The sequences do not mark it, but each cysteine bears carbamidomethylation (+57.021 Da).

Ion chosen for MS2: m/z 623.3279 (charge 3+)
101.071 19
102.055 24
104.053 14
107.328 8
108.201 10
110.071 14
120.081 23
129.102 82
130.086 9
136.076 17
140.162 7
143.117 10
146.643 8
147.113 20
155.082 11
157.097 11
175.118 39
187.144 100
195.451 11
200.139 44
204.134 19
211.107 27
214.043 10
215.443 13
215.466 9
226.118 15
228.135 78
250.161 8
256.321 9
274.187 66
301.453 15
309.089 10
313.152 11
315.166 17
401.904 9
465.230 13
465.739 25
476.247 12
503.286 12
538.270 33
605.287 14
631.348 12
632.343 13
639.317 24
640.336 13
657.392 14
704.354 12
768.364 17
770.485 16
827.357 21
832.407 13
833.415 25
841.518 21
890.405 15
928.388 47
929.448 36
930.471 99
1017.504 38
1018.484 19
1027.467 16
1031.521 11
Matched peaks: imm. E at 102.055, imm. H at 110.071, b3-H2O(2+) at 157.097, y1 at 175.118, y4 at 538.270, y5 at 639.317, b7 at 657.392, y6 at 768.364, b8 at 770.485, b9 at 841.518, y7 at 928.388, y8 at 1027.467
Sequence: KTTGLVGLAVCETPHER
Chance of being right: 0.99
Formula: C79H134N24O26S
Precursor error: -0.2 ppm
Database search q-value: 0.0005
Protein's organism: Sus scrofa

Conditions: The sample derives from Sus scrofa domesticus. The sample was digested using trypsin. The peptide ions were fragmented by HCD; the mass spectrometer was Q Exactive HF.